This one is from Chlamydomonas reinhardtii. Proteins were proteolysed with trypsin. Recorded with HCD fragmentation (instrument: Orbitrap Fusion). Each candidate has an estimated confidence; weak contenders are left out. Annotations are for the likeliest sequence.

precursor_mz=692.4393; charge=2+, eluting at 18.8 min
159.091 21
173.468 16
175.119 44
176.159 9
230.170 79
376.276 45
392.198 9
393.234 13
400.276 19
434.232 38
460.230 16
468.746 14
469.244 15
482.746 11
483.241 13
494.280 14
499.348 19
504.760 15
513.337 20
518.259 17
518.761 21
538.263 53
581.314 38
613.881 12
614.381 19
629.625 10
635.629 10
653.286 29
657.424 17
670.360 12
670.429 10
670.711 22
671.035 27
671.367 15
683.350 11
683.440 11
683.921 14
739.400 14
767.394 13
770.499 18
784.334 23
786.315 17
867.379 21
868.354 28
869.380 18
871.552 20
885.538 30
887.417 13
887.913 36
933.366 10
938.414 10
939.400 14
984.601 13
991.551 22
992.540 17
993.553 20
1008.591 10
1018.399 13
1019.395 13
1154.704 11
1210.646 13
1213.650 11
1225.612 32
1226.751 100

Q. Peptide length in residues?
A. Its length is 9 residues.

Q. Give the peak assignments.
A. 230.17 [whole tag], 376.28 [y_1], 400.28 [b_2], 499.35 [b_3], 513.34 [y_2], 614.38 [y_3], 657.42 [b_5], 683.44 [precursor-H2O 2+], 683.92 [precursor-NH3 2+], 770.50 [b_6], 871.55 [b_7], 885.54 [y_6], 984.60 [y_7], 1008.59 [b_8]

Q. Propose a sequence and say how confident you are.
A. (+229.16)-GLVGTLTHK(+229.16)
Confidence in the match: confident, 99%

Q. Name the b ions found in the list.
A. b2, b3, b5, b6, b7 and b8.

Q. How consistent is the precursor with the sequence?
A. From the calculated m/z, 692.4398, an error of -0.8 ppm follows.